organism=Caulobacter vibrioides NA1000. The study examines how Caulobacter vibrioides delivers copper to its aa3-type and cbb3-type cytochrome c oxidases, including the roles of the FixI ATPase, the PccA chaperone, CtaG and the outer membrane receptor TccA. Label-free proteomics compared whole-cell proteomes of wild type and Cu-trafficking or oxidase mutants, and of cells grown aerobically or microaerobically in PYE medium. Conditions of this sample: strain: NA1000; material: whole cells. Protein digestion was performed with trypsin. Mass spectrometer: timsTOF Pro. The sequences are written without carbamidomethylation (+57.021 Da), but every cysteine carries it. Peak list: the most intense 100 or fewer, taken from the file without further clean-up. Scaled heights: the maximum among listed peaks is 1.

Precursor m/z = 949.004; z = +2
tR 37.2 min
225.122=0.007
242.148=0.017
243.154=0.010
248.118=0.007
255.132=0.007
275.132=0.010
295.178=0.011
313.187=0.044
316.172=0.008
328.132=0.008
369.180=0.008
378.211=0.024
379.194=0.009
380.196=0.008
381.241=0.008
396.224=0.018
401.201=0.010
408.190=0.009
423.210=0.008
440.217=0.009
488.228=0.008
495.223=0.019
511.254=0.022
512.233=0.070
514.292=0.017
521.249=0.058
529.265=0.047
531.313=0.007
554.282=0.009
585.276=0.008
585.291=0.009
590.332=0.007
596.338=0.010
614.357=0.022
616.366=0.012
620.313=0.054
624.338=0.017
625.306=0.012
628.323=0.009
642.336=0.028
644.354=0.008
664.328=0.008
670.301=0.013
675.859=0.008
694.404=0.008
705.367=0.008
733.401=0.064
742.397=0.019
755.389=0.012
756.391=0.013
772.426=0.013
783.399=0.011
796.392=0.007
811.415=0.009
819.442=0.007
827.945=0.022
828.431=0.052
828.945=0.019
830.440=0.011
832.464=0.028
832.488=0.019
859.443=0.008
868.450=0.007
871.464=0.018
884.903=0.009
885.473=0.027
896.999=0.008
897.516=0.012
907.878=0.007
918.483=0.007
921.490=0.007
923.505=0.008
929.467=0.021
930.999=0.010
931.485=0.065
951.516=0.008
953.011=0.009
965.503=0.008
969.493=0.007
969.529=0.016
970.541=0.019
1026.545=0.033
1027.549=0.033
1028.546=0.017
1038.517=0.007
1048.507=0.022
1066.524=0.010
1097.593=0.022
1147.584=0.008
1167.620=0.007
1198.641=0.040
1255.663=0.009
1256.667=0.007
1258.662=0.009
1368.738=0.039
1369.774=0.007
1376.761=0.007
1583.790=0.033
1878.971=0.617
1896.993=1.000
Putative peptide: QLATDLGTAGHVIVSGMAR, 99%
Mods: none | Monoisotopic mass: 1895.9887 Da | Explained intensity: 59% | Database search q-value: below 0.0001 | Source protein: DNA recombination-mediator protein A, SMF family (dprA, A0A0H3C9B5) | Protein's organism: Caulobacter vibrioides | Order taken from the database: Q1-L2, S15-R19
Fragment ions: b2-NH3+ 225.12; b2+ 242.15; b3-H2O+ 295.18; b3+ 313.19; b4-H2O+ 396.22; internal LATD 401.20; b5-H2O+ 511.25; b5-NH3+ 512.23; y5+ 521.25; b5+ 529.27; y6+ 620.31; b6-H2O+ 624.34; b6-NH3+ 625.31; y13++ 628.32; b6+ 642.34; y14-H2O++ 675.86; y7+ 733.40; y15++ 742.40; b8-NH3+ 783.40; y17++ 828.43; y8+ 832.46; b9+ 871.46; y9-H2O+ 951.52; y9+ 969.53; y9+ isotope 970.54; y10+ 1026.55; y10+ isotope 1027.55; y10+ 2nd isotope 1028.55; b11-NH3+ 1048.51; y11+ 1097.59; b12-NH3+ 1147.58; y12+ 1198.64; y13+ 1255.66; y13+ isotope 1256.67; y14+ 1368.74; b14+ 1376.76; precursor+ 1896.99